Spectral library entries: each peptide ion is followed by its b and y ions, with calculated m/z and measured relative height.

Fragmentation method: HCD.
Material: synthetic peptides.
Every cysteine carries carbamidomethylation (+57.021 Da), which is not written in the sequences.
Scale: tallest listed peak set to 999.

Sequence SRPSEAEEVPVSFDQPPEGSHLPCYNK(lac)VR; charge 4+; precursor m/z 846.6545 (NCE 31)
m/z: 175.12 Int.: 133 "y1+"
m/z: 244.14 Int.: 106 "b2+"
m/z: 274.19 Int.: 19 "y2+"
m/z: 279.14 Int.: 11 "b5++"
m/z: 314.66 Int.: 27 "b6++"
m/z: 341.19 Int.: 5 "b3+"
m/z: 379.18 Int.: 95 "b7++"
m/z: 428.23 Int.: 27 "b4+"
m/z: 443.70 Int.: 287 "b8++"
m/z: 474.30 Int.: 18 "y3+"
m/z: 493.23 Int.: 175 "b9++"
m/z: 504.75 Int.: 12 "y7++"
m/z: 541.76 Int.: 67 "b10++"
m/z: 557.27 Int.: 81 "b5+"
m/z: 588.35 Int.: 25 "y4+"
m/z: 628.30 Int.: 135 "b6+"
m/z: 634.81 Int.: 13 "b12++"
m/z: 673.34 Int.: 8 "y10++"
m/z: 701.85 Int.: 10 "y11++"
m/z: 708.34 Int.: 4 "b13++"
m/z: 751.41 Int.: 38 "y5+"
m/z: 757.35 Int.: 181 "b7+"
m/z: 765.86 Int.: 9 "b14++"
m/z: 766.37 Int.: 3 "y12++"
m/z: 792.71 Int.: 6 "b22+++"
m/z: 829.89 Int.: 10 "b15++"
m/z: 863.42 Int.: 10 "y14++"
m/z: 878.40 Int.: 41 "b24+++"
m/z: 886.39 Int.: 981 "b8+"
m/z: 911.44 Int.: 76 "y6+"
m/z: 927.45 Int.: 3 "y15++"
m/z: 985.46 Int.: 999 "b9+"
m/z: 991.46 Int.: 11 "b18++"
m/z: 1063.49 Int.: 11 "b20++"
m/z: 1070.50 Int.: 2 "b28+++"
m/z: 1082.51 Int.: 18 "b10+"
m/z: 1099.53 Int.: 5 "y28+++"
m/z: 1181.58 Int.: 117 "b11+"
m/z: 1200.08 Int.: 1 "y20++"
m/z: 1268.61 Int.: 49 "b12+"
m/z: 1317.10 Int.: 3 "b24++"
m/z: 1402.69 Int.: 15 "y11+"
m/z: 1415.68 Int.: 9 "b13+"
m/z: 1522.21 Int.: 1 "y26++"
m/z: 1530.71 Int.: 25 "b14+"
m/z: 1628.78 Int.: 1 "y13+"
m/z: 1658.77 Int.: 15 "b15+"
m/z: 1725.84 Int.: 2 "y14+"
m/z: 1853.90 Int.: 3 "y15+"

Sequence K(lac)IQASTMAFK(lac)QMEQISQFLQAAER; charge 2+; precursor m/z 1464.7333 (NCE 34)
m/z: 175.12 Int.: 296 "y1+"
m/z: 304.16 Int.: 159 "y2+"
m/z: 314.21 Int.: 365 "b2+"
m/z: 375.20 Int.: 345 "y3+"
m/z: 442.27 Int.: 480 "b3+"
m/z: 446.24 Int.: 412 "y4+"
m/z: 513.30 Int.: 216 "b4+"
m/z: 574.29 Int.: 363 "y5+"
m/z: 600.34 Int.: 49 "b5+"
m/z: 687.38 Int.: 419 "y6+"
m/z: 832.42 Int.: 50 "b7+"
m/z: 834.45 Int.: 363 "y7+"
m/z: 903.46 Int.: 79 "b8+"
m/z: 962.51 Int.: 250 "y8+"
m/z: 1049.54 Int.: 999 "y9+"
m/z: 1050.53 Int.: 537 "b9+"
m/z: 1162.62 Int.: 352 "y10+"
m/z: 1290.68 Int.: 366 "y11+"
m/z: 1419.72 Int.: 309 "y12+"
m/z: 1550.76 Int.: 370 "y13+"
m/z: 1678.82 Int.: 300 "y14+"
m/z: 1878.94 Int.: 187 "y15+"
m/z: 1879.93 Int.: 216 "b15+"

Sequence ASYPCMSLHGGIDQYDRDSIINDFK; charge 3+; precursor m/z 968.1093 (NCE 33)
m/z: 147.11 Int.: 605 "y1+"
m/z: 159.08 Int.: 100 "b2+"
m/z: 294.18 Int.: 999 "y2+"
m/z: 409.21 Int.: 189 "y3+"
m/z: 523.25 Int.: 316 "y4+"
m/z: 554.29 Int.: 87 "y9++"
m/z: 636.34 Int.: 147 "y5+"
m/z: 836.45 Int.: 109 "y7+"
m/z: 899.93 Int.: 108 "y15++"
m/z: 928.44 Int.: 545 "y16++"
m/z: 996.97 Int.: 472 "y17++"
m/z: 1047.44 Int.: 121 "b9+"
m/z: 1053.52 Int.: 240 "y18++"
m/z: 1097.03 Int.: 310 "y19++"
m/z: 1107.58 Int.: 237 "y9+"
m/z: 1162.55 Int.: 98 "y20++"
m/z: 1242.57 Int.: 116 "y21++"
m/z: 1291.09 Int.: 213 "y22++"
m/z: 1855.88 Int.: 152 "y16+"

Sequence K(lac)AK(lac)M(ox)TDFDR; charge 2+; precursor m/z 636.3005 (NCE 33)
m/z: 175.12 Int.: 999 "y1+"
m/z: 272.16 Int.: 213 "b2+"
m/z: 290.15 Int.: 60 "y2+"
m/z: 437.21 Int.: 170 "y3+"
m/z: 472.28 Int.: 303 "b3+"
m/z: 500.72 Int.: 84 "y7++"
m/z: 653.29 Int.: 159 "y5+"
m/z: 800.32 Int.: 78 "y6+"
m/z: 1000.44 Int.: 235 "y7+"
m/z: 1071.48 Int.: 195 "y8+"

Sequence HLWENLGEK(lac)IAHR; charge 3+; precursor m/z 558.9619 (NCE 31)
m/z: 156.59 Int.: 34 "y2++"
m/z: 175.12 Int.: 999 "y1+"
m/z: 248.65 Int.: 61 "y4++"
m/z: 251.15 Int.: 441 "b2+"
m/z: 312.18 Int.: 241 "y2+"
m/z: 340.66 Int.: 29 "b5++"
m/z: 348.71 Int.: 36 "y5++"
m/z: 383.21 Int.: 583 "y3+"
m/z: 397.20 Int.: 62 "b6++"
m/z: 441.74 Int.: 78 "y7++"
m/z: 496.30 Int.: 630 "y4+"
m/z: 498.29 Int.: 61 "y8++"
m/z: 566.27 Int.: 137 "b4+"
m/z: 619.83 Int.: 55 "y10++"
m/z: 680.32 Int.: 430 "b5+"
m/z: 696.42 Int.: 274 "y5+"
m/z: 712.87 Int.: 135 "y11++"
m/z: 769.41 Int.: 82 "y12++"
m/z: 793.40 Int.: 53 "b6+"
m/z: 825.46 Int.: 212 "y6+"
m/z: 850.42 Int.: 68 "b7+"
m/z: 882.48 Int.: 336 "y7+"
m/z: 979.46 Int.: 192 "b8+"
m/z: 995.56 Int.: 92 "y8+"
m/z: 1109.61 Int.: 71 "y9+"
m/z: 1179.58 Int.: 76 "b9+"
m/z: 1238.65 Int.: 12 "y10+"
m/z: 1363.70 Int.: 14 "b11+"

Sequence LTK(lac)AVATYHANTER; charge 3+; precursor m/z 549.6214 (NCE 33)
m/z: 175.12 Int.: 340 "y1+"
m/z: 215.14 Int.: 198 "b2+"
m/z: 304.16 Int.: 39 "y2+"
m/z: 364.18 Int.: 593 "y6++"
m/z: 405.21 Int.: 77 "y3+"
m/z: 415.26 Int.: 99 "b3+"
m/z: 445.71 Int.: 216 "y7++"
m/z: 486.29 Int.: 137 "b4+"
m/z: 496.23 Int.: 352 "y8++"
m/z: 519.25 Int.: 307 "y4+"
m/z: 531.75 Int.: 700 "y9++"
m/z: 581.29 Int.: 639 "y10++"
m/z: 590.29 Int.: 939 "y5+"
m/z: 616.80 Int.: 999 "y11++"
m/z: 716.86 Int.: 464 "y12++"
m/z: 727.35 Int.: 978 "y6+"
m/z: 767.39 Int.: 197 "y13++"
m/z: 890.41 Int.: 512 "y7+"
m/z: 991.46 Int.: 622 "y8+"
m/z: 1062.50 Int.: 769 "y9+"
m/z: 1161.56 Int.: 357 "y10+"
m/z: 1232.60 Int.: 351 "y11+"

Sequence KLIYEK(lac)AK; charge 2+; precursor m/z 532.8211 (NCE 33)
m/z: 147.11 Int.: 120 "y1+"
m/z: 218.15 Int.: 91 "y2+"
m/z: 242.19 Int.: 115 "b2+"
m/z: 355.27 Int.: 86 "b3+"
m/z: 418.27 Int.: 282 "y3+"
m/z: 518.33 Int.: 24 "b4+"
m/z: 547.31 Int.: 214 "y4+"
m/z: 647.38 Int.: 26 "b5+"
m/z: 710.37 Int.: 745 "y5+"
m/z: 823.46 Int.: 999 "y6+"
m/z: 847.49 Int.: 21 "b6+"
m/z: 918.53 Int.: 32 "b7+"
m/z: 936.54 Int.: 544 "y7+"